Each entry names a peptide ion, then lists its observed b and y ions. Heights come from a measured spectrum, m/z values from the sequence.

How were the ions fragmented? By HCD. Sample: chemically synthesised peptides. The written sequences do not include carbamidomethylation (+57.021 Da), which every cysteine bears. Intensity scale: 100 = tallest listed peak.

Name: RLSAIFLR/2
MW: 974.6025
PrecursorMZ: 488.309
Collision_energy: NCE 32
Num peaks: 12
175.119 100 y1
271.176 25 b5^2
288.203 3 y2
428.262 10 b4
435.271 3 y3
541.346 42 b5
548.355 3 y4
619.393 10 y5
688.414 62 b6
706.425 38 y6
801.498 34 b7
819.509 50 y7

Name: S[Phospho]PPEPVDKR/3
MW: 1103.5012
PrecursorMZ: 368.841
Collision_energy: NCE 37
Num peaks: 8
175.119 45 y1
303.214 100 y2
307.685 16 y5^2
418.241 25 y3
517.309 12 y4
614.362 77 y5
743.405 12 y6
840.457 3 y7

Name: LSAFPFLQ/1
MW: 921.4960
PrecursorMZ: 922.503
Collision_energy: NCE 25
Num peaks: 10
260.160 7 y2
272.160 3 b3
407.229 1 y3
419.229 5 b4
504.282 100 y4
516.282 5 b5
651.350 13 y5
663.350 12 b6
722.387 2 y6
776.434 16 b7

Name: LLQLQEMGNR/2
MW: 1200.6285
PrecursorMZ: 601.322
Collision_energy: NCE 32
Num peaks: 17
175.119 11 y1
227.175 40 b2
289.162 4 y2
346.183 35 y3
355.234 51 b3
367.666 3 y6^2
424.208 2 y7^2
468.318 7 b4
477.224 39 y4
488.237 6 y8^2
544.779 3 y9^2
606.266 54 y5
725.419 1 b6
734.325 83 y6
847.409 100 y7
975.468 70 y8
1088.552 8 y9